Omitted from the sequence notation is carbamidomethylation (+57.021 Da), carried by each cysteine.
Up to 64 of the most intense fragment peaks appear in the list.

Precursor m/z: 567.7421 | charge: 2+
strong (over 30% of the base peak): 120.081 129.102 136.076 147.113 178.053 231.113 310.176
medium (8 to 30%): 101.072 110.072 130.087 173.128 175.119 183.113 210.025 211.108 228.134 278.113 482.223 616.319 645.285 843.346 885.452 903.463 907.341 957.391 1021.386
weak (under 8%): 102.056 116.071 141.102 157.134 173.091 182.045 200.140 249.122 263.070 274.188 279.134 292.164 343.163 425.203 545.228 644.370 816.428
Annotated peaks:
129.102	y_1-H2O
130.087	y_1-NH3
136.076	immonium Y
147.113	y_1
200.140	a_2
211.108	b_2-NH3
228.134	b_2
263.070	int. DM[Oxidation]
292.164	y_2-H2O
310.176	y_2
343.163	b_3
425.203	y_3
482.223	y_4
645.285	y_5
843.346	y_7-CH4SO
907.341	y_7
957.391	y_8-CH4SO
1021.386	y_8
Possible sequences:
1. LNDM[Oxidation]YGDYK (very high)
Mass error: -0.2 ppm; Matched intensity: 53%; Backbone bonds with an ion: 8 of 8; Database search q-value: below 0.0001; Protein: Monocarboxylate transporter 1 (SLC16A1, P53985); Residues: 412-420; Taxon: Homo sapiens; Measured neutral mass: 1133.470 Da; Residues the ladder does not order: none

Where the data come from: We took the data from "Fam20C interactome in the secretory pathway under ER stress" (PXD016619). Sampled organism(s): Homo sapiens. The study asks how the secretory pathway kinase Fam20C acts during ER stress. HepG2 cells expressing FLAG-tagged Fam20C were treated with DMSO or thapsigargin, and Fam20C-interacting proteins were immunoprecipitated and identified by LC-MS/MS. PDI immunoprecipitates were also analysed to map phosphorylation sites. Sample details: strain: HepG2; material: cells; genotype: FLAG-tagged Fam20C overexpression; extract: anti-FLAG immunoprecipitation, in-gel digest. The proteins underwent trypsin digestion. Instrument: Q Exactive; fragmentation: HCD.